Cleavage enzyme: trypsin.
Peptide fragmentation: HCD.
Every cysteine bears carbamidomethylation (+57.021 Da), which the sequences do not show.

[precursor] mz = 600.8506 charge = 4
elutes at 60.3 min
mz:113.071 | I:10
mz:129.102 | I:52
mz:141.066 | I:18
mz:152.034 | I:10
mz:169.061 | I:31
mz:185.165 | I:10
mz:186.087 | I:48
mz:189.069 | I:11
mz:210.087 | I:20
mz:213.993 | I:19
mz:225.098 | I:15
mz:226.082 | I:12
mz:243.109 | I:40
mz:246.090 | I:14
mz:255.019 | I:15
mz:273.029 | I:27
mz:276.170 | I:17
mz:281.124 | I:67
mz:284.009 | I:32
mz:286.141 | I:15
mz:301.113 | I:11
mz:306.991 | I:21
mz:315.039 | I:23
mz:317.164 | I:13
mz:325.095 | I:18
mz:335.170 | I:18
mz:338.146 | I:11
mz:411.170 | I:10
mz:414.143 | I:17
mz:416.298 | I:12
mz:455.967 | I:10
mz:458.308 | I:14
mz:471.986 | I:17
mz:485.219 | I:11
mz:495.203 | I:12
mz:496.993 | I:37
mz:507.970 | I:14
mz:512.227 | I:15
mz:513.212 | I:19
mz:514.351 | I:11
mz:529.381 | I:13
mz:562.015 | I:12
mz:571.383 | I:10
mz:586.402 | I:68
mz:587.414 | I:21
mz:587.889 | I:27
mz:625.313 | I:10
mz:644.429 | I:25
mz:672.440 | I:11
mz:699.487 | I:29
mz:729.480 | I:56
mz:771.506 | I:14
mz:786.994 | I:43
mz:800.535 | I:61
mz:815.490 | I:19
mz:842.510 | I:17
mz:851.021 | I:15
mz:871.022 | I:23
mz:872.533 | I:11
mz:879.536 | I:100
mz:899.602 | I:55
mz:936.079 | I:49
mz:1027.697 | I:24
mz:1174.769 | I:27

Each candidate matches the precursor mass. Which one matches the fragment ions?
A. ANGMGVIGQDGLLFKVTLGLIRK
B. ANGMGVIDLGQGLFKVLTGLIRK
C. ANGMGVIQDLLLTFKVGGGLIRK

A fits best. The b and y ions that match come to 18 for A, 14 for B and 7 for C.

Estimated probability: 99%
Peaks accounted for: {"y1-H2O": 129.102, "b2-NH3": 169.061, "b2": 186.087, "internal GM": 189.069, "b3-H2O": 225.098, "b3-NH3": 226.082, "b3": 243.109, "internal GMG": 246.090, "internal FK": 276.170, "internal DGL": 286.141, "internal GQD": 301.113, "b5-NH3": 414.143, "y3": 416.298, "b6-H2O": 512.227, "b6-NH3": 513.212, "y9^2": 514.351, "y4": 529.381, "y5": 586.402, "y10^2": 587.889, "b7-H2O": 625.313, "y11^2": 644.429, "y6": 699.487, "y13^2": 729.480, "y14^2": 786.994, "y7": 800.535, "y15-NH3^2": 842.510, "y15^2": 851.021, "y16-NH3^2": 871.022, "y16^2": 879.536, "y8": 899.602, "y17^2": 936.079, "y9": 1027.697, "y10": 1174.769}